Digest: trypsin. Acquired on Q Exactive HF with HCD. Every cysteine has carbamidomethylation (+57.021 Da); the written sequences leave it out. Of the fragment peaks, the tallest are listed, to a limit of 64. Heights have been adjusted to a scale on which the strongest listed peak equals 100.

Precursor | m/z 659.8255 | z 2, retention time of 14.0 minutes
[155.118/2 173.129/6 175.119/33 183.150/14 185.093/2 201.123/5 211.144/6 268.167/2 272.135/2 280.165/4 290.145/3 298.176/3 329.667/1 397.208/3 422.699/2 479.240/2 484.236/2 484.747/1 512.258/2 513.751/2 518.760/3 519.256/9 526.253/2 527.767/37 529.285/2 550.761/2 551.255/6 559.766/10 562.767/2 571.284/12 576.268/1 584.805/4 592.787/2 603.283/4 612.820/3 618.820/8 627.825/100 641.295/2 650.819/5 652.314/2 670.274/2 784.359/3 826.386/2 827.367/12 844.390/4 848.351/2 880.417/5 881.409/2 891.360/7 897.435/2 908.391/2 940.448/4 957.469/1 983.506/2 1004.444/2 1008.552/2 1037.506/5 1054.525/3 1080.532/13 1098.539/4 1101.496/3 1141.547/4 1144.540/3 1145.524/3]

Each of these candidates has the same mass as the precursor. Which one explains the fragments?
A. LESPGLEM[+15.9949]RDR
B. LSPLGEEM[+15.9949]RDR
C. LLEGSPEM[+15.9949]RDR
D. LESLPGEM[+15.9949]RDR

B, namely LSPLGEEM[+15.9949]RDR. b and y ions matched in the spectrum: 5 for A, 8 for B, 4 for C and 4 for D.

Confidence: confident, 99%
Fragment ions: 173.129 a2 | 175.119 y1 | 201.123 b2 | 268.167 int PLG | 272.135 y2-H2O | 280.165 b3-H2O | 290.145 y2 | 298.176 b3 | 397.208 int PLGE | 526.253 int PLGEE | 527.767 y9-CH4SO²⁺ | 529.285 y4-CH4SO | 550.761 y9-H2O²⁺ | 551.255 y9-NH3²⁺ | 559.766 y9²⁺ | 571.284 y10-CH4SO²⁺ | 603.283 y10²⁺ | 627.825 precursor-CH4SO²⁺ | 650.819 precursor-H2O²⁺ | 844.390 y7-CH4SO | 891.360 y7-NH3 | 908.391 y7 | 1004.444 y8-NH3 | 1054.525 y9-CH4SO | 1080.532 b10-CH4SO | 1101.496 y9-NH3 | 1144.540 b10